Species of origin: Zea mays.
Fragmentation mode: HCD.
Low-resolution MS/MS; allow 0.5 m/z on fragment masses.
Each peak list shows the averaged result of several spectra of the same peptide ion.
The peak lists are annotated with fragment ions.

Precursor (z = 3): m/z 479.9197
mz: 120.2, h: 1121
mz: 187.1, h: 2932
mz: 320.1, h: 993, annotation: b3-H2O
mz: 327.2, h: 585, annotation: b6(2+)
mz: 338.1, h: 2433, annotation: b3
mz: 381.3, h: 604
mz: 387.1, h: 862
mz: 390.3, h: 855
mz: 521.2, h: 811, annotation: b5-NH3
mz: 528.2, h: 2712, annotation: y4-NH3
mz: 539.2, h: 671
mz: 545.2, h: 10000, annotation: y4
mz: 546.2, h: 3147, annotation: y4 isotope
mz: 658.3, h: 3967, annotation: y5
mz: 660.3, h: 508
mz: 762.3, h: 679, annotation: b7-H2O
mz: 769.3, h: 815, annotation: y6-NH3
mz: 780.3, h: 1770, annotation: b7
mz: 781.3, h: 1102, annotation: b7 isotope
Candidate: EHASLNQLQELR
Match probability: 90%
Modifications: none; Molecular formula: C60H100N20O21